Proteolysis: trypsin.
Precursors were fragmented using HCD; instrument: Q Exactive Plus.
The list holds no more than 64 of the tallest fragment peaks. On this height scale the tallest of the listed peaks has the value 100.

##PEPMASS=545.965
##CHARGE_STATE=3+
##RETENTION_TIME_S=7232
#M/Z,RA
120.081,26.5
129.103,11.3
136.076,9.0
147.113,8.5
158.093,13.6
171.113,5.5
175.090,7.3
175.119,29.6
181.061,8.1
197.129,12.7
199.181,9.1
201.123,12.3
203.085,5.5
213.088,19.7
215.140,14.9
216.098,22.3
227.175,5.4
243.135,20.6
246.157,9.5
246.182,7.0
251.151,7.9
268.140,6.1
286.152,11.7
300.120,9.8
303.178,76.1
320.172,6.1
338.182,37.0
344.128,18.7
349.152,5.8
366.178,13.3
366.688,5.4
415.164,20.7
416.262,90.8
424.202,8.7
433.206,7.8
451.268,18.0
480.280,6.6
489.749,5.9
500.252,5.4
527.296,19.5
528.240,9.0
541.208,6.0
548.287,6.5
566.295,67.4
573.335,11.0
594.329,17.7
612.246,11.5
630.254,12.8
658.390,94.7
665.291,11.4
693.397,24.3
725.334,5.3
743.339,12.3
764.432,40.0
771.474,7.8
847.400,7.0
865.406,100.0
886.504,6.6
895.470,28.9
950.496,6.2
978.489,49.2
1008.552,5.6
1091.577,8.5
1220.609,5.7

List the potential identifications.
1. SLHLDPSDILELGAR - 99%

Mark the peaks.
865.406 b8, 658.390 y6, 416.262 y4, 303.178 y3, 566.295 b5, 978.489 b9, 338.182 b3, 175.119 y1, 243.135 internal LE, 213.088 internal DP, 527.296 y5-H2O, 451.268 b4, 215.140 internal LE-CO, 158.093 y1-NH3, 366.178 internal HLD, 201.123 b2, 286.152 y3-NH3, 300.120 internal DPS, 246.157 y2, 199.181 internal IL-CO, 424.202 b8-H2O^2, 1091.577 b10, 251.151 internal LH, 771.474 y7, 433.206 b8^2, 847.400 b8-H2O, 886.504 y8, 548.287 b5-H2O, 950.496 a9, 320.172 b3-H2O, 489.749 b9^2, 1220.609 b11, 171.113 internal LG, 227.175 internal IL, 366.688 b7-H2O^2

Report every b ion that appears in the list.
b2, b3, b4, b5, b8, b9, b10 and b11.

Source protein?
RING finger protein 17 (Rnf17, Q99MV7), residues 480 to 494.

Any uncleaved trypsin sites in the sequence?
No site was missed.

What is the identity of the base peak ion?
The ion b8 accounts for m/z 865.406: the first 8 residues (SLHLDPSD), charge 1+.